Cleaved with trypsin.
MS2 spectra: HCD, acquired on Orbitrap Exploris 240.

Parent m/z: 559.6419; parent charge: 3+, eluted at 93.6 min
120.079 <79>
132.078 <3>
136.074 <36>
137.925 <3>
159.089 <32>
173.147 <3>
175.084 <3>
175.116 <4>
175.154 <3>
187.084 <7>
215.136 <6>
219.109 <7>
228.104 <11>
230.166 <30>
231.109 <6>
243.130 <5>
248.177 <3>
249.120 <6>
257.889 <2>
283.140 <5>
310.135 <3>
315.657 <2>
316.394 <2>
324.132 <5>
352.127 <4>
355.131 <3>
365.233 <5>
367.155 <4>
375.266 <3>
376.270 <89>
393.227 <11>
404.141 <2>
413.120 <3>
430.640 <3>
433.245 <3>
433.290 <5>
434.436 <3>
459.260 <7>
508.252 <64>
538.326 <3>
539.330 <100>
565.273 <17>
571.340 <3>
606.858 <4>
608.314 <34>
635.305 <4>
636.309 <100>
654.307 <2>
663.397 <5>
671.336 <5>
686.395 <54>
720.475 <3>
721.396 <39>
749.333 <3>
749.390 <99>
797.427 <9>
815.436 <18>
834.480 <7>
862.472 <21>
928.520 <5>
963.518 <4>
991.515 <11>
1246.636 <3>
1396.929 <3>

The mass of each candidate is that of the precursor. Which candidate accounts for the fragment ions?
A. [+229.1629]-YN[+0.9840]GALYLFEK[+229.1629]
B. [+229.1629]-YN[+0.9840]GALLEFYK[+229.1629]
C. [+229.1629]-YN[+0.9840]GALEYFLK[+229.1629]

B, [+229.1629]-YN[+0.9840]GALLEFYK[+229.1629]. The b and y ions that match come to 7 for A, 12 for B and 7 for C.

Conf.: confident, 99%
Fragment ions: 120.079 = Imm-F, 136.074 = Imm-Y, 215.136 = internal LE-CO, 230.166 = whole tag, 243.130 = internal LE, 365.233 = a1, 376.270 = y1, 393.227 = b1, 508.252 = b2, 539.330 = y2, 565.273 = b3, 608.314 = a4, 636.309 = b4, 686.395 = y3, 721.396 = a5, 749.390 = b5, 797.427 = y4-H2O, 815.436 = y4, 834.480 = a6, 862.472 = b6, 928.520 = y5, 963.518 = a7, 991.515 = b7